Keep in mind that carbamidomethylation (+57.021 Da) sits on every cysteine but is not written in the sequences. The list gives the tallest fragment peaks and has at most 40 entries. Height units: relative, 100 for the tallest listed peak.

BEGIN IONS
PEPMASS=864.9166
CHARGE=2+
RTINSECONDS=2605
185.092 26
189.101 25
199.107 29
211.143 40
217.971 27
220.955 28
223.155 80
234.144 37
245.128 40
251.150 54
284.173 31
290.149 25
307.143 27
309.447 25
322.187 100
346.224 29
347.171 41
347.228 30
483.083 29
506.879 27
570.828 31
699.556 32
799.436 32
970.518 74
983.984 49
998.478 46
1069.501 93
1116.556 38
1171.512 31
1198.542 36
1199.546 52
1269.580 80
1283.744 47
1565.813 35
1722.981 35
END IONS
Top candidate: AAFGLAEAGFN(+0.98)TACISK - 0.90
Mods: deamidation on N11
Chemical formula: C76H117N19O25S
Calculated monoisotopic mass: 1727.8189 Da
Error: -0.1 ppm
Intensity explained: 30%
Bonds covered: 8 of 16
Species: Chaetomium thermophilum
Observed mass: 1727.819 Da
Peaks accounted for:
* 234.144 = y2 +SK
* 347.228 = y3 +I
* 998.478 = y9
* 1069.501 = y10 +A
* 1198.542 = y11 +E
* 1269.580 = y12 +A
* 290.149 = b3 +AAF
* 347.171 = b4 +G
* 1199.546 = y11 isotope

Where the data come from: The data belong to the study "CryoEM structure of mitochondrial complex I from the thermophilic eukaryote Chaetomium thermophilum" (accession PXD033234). Species of origin: Thermochaetoides thermophila. Sample details: material: purified mitochondrial complex I. Protease for the digest: trypsin. The mass spectrometer used was Orbitrap Fusion Lumos, with HCD as the fragmentation method.